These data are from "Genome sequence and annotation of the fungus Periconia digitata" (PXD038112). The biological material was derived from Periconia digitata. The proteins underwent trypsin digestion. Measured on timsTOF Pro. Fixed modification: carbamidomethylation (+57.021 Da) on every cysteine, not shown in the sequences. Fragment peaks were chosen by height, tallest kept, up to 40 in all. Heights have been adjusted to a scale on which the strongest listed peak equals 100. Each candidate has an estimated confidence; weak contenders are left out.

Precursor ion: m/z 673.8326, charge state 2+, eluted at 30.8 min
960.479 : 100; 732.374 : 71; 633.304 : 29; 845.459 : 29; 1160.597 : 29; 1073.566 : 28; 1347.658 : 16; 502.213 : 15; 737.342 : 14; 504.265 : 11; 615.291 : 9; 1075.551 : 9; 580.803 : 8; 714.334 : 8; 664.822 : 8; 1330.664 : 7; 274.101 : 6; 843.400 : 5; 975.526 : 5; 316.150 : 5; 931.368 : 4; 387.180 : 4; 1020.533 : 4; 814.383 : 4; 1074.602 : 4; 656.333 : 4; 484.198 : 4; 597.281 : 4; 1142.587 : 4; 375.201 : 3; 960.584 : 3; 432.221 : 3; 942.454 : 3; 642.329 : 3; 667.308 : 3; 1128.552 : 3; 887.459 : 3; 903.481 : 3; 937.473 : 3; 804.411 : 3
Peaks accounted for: y4 at 504.265, y5 +E at 633.304, y6 +V at 732.374, y7 +I at 845.459, y8 +D at 960.479, y9 +I at 1073.566, y10 +S at 1160.597, y10 2+ at 580.803, b3 +DAS at 274.101, b4 +I at 387.180, b5 +D at 502.213, b6 +I at 615.291, b8 +VE at 843.400, y8-H2O at 942.454, y10-H2O at 1142.587, b5-H2O at 484.198, b6-H2O at 597.281, precursor-H2O 2+ at 664.822, int. SID at 316.150
Proposed peptides: {"DASIDIVEEEVK": "firm, 99%"}
Mods: none
Calculated mass: 1345.6613 Da
Explained intensity: 77%
Bonds covered: 7 of 11
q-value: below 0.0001
Protein match: Rieske domain-containing protein (PDIGIT_LOCUS1594, A0A9W4U4B5)
Taxon: Periconia digitata
Neutral mass: 1345.651 Da